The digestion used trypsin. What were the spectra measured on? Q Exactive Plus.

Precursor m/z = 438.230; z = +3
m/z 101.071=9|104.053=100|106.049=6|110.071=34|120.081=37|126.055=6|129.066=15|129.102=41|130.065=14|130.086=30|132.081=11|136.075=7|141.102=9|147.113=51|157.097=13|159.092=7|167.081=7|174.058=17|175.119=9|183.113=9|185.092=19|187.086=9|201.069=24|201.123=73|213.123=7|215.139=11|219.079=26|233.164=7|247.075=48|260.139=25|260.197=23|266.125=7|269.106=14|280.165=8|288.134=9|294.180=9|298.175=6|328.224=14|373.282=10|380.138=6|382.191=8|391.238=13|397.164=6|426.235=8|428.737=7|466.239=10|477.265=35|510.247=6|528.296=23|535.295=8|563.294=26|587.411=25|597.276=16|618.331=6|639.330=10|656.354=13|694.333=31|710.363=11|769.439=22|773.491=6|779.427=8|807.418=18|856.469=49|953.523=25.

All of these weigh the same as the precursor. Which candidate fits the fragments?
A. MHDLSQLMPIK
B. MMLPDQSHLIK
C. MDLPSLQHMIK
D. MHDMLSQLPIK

Result: C, MDLPSLQHMIK. Matched b and y fragment ions: 3 for A, 3 for B, 11 for C and 3 for D.

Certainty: almost certain
Fragment ions:
ion	m/z
imm(M)	104.053
int SL	201.123
y1	147.113
y7	856.469
b2	247.075
y1-H2O	129.102
y8²⁺	477.265
imm(H)	110.071
int PSLQHM	694.333
y1-NH3	130.086
int PSLQH	563.294
a2	219.079
y8	953.523
y4	528.296
y2	260.197
y6	769.439
int PS	185.092
int HM	269.106
y5	656.354
int PS-CO	157.097
y3	391.238
int SLQH	466.239
imm(Q)	101.071
int SL-H2O	183.113
int LPS-H2O	280.165
int PSLQ	426.235
int HMI	382.191
int PS-H2O	167.081
int QH	266.125
y7²⁺	428.737
int LQHM	510.247
int QHM	397.164
int LPS	298.175